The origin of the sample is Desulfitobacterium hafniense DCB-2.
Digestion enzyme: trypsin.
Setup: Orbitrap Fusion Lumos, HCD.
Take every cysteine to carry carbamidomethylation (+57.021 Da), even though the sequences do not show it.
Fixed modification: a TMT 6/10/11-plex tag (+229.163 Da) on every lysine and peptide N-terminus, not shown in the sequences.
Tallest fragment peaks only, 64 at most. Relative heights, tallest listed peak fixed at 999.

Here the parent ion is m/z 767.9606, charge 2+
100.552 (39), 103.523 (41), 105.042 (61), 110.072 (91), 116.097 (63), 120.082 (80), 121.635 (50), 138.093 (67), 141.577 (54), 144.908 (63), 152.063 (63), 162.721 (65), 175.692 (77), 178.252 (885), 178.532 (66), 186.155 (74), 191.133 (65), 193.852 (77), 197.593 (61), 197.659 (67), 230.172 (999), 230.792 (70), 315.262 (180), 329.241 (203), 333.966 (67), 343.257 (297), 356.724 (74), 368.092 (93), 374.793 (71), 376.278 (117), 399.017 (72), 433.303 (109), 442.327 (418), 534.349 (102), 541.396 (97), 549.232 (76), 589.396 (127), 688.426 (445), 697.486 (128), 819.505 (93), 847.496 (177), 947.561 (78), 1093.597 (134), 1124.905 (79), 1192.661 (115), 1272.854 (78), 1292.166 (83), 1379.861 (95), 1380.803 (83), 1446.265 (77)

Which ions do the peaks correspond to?
m/z 376.278: y1 +K
m/z 433.303: y2 +G
m/z 534.349: y3 +T
m/z 688.426: y5 +PG
m/z 1093.597: y9
m/z 1192.661: y10 +V
m/z 343.257: b1 +L
m/z 442.327: b2 +V
m/z 589.396: b3 +F
m/z 847.496: b6 +SGN
m/z 315.262: a1
m/z 819.505: a6
m/z 120.082: Imm-F
m/z 230.172: intact tag

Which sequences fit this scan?
LVFSGNPGTGK
Chance of being right: 99%
Other contenders: none

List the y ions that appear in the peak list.
y1, y2, y3, y5, y9 and y10.

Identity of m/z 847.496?
You are looking at b6 at m/z 847.496, which corresponds to the first 6 residues (LVFSGN), charge 1+.

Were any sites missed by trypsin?
Count: 0.